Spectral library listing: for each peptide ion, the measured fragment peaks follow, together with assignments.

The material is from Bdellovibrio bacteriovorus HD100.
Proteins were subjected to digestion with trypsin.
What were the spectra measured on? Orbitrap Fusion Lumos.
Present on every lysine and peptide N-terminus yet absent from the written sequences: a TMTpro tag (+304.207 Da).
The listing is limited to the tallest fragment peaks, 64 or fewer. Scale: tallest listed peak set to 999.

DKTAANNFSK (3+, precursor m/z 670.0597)
226.826  204
230.170  409
232.140  57
233.180  161
305.214  270 tag ion
323.225  56
348.257  52
376.251  213
388.288  100
420.241  319 b(1)+
451.320  351 y(1)+
463.284  85
475.319  75
477.299  97 b(3)++
498.820  145
512.818  231 b(4)++
534.339  62
538.352  496 y(2)+
548.331  157 b(5)++
576.368  144
591.359  56
647.405  307
664.386  255 precursor-NH3+++
664.718  365 precursor-NH3+++ isotope
692.426  402
693.430  410
721.913  81
722.415  93
735.914  93 b(8)++
736.412  112 b(8)++ isotope
763.467  93
764.467  124
779.928  113
794.971  72 y(9)++
795.471  184
799.465  168 y(4)+
852.984  127
864.527  67
888.506  59
889.002  89
890.509  102
896.483  58 y(5)-NH3+
918.516  200
924.018  471
924.519  999
926.524  957
1024.620  50 b(4)+
1035.630  54
1055.584  117 y(7)+
1095.670  55 b(5)+
1110.672  107
1165.694  57
1178.706  152
1181.714  138
1182.712  569
1184.716  607
1210.710  52
1669.875  131
1685.894  216
1686.892  385
1693.912  200
1694.912  382
1697.923  183
1698.926  242
Confidence: very high

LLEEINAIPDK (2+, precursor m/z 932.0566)
164.037  97
186.343  99
186.483  112
197.875  94
226.826  999
234.151  97
239.029  102
305.214  111 tag ion
314.968  107
418.297  272 b(1)+
433.608  100
451.320  149 y(1)+
548.143  127
663.397  844 y(3)+
761.452  156
776.479  183 y(4)+
789.461  224 b(4)+
860.527  116
902.547  141 b(5)+
1016.593  300 b(6)+
1087.629  405 b(7)+
1200.714  246 b(8)+
1634.090  147
1705.969  139
Confidence: very high

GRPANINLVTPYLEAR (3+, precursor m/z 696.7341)
175.118  200 y(1)+
226.825  99
229.129  36 y(2)-NH3+
230.169  43
233.128  53 int. PY-CO
246.155  405 y(2)+
261.123  75 int. PY
274.186  68
283.140  38 int. PAN
299.684  41 b(3)-NH3++
305.214  26 tag ion
357.202  27
374.206  51 int. PYL
374.702  31 y(6)++
375.199  36 y(3)+
392.224  50 b(5)-NH3++
400.737  57 b(5)++
443.282  73
448.767  29 b(6)-NH3++
452.282  40
475.254  29 int. TPYL
488.281  44 y(4)+
500.306  34
501.309  107 b(2)-NH3+
503.249  46 int. PYLE
514.301  220 b(7)++
556.846  158
570.843  198 b(8)++
620.376  219 b(9)++
661.895  110 b(10)-H2O++
670.900  290 b(10)++
731.367  37 y(6)-NH3+
748.396  278 y(6)+
783.442  118 b(5)-NH3+
786.959  39
800.958  77 b(12)++
801.459  116 b(12)++ isotope
805.417  59
849.445  226 y(7)+
857.504  30 b(13)++
876.841  58
948.512  157 y(8)+
964.028  372
964.529  999
966.534  555
1010.569  30 b(7)-NH3+
1011.576  66
1027.592  35 b(7)+
1061.596  88 y(9)+
1078.613  27
1089.625  38
1112.682  43 a(8)+
1140.678  36 b(8)+
1175.638  112 y(10)+
1211.766  27
1236.201  33
1237.195  48
1239.749  37 b(9)+
1288.724  30 y(11)+
1313.806  27
1340.798  43 b(10)+
1570.856  95 y(14)+
1571.858  145 y(14)+ isotope
1682.900  28
Confidence: very high

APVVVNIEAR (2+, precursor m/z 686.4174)
175.119  142 y(1)+
226.822  113
230.169  33
246.155  170 y(2)+
296.196  36 int. PVV
305.214  64 tag ion
336.225  24
348.256  125 a(1)+
359.029  20
376.251  331 b(1)+
385.220  17
385.758  26
395.266  28 int. PVVV
426.754  17
488.282  17 y(4)+
499.323  18
500.293  17
501.309  32
503.293  25
509.308  41 int. PVVVN
572.372  79 b(3)+
585.299  22 y(5)-NH3+
602.323  24 y(5)+
616.376  198
622.390  30 int. PVVVNI
628.838  45
664.365  37
671.440  134 b(4)+
701.393  29 y(6)+
721.372  16
721.870  189
731.403  35
770.507  56 b(5)+
778.411  31
792.434  23
800.460  51 y(7)+
802.440  58
819.930  21
863.467  31
884.551  61 b(6)+
885.958  19
899.532  28 y(8)+
930.493  58
943.484  67
948.987  89
950.992  108
951.995  274
996.582  454 y(9)+
1031.547  60
1067.622  47
1126.678  38 b(8)+
1140.666  25
1142.667  55
1178.614  47
1193.666  23
1194.668  26
1196.674  39
1197.676  61
1210.692  284
1212.690  408
1214.699  999
1242.694  84
1287.615  47
1377.712  23
Confidence: very high